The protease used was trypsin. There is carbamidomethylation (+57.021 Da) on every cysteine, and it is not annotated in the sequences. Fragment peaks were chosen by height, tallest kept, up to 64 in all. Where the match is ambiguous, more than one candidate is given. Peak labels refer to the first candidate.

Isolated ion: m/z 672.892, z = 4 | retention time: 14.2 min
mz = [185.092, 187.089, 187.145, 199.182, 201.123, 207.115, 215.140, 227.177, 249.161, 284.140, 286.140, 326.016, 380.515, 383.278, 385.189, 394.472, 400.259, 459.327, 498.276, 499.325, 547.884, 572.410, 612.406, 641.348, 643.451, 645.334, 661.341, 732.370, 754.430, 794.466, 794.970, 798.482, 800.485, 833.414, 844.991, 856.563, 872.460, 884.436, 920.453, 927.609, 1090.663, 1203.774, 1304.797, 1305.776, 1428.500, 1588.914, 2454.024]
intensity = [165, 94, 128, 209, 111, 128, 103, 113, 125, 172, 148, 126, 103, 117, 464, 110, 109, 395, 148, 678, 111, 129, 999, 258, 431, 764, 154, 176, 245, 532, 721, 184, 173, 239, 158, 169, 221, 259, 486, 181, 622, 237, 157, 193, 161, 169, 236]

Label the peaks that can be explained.
y4+ 459.327, y5+ +I 572.410, y6+ +A 643.451, y8+ +NV 856.563, y9+ +A 927.609, y10+ +Y 1090.663, y12+ +TL 1304.797, y14++ +PW 794.466, y15++ +T 844.991, b4+ 400.259, b5+ +V 499.325, b6+ +I 612.406, b7+ +W 798.482, internal TL-CO 187.145, internal SL 201.123, internal TL 215.140, internal PW 284.140, internal TPW 385.189, internal PWTL 498.276, internal PWTLYA 732.370, y14++ isotope 794.970

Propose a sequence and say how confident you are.
KASLVIWTTTPWTLYANVAIALKK
Chance of being right: 99%
Lower-ranked matches: none close

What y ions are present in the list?
y4, y5, y6, y8, y9, y10, y12, y14 and y15.

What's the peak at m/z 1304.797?
Peak at m/z 1304.797, assigned y12+: the last 12 residues (TLYANVAIALKK), charge 1+.

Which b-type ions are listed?
b4, b5, b6 and b7.

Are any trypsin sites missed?
2 skipped, after K1 and K23.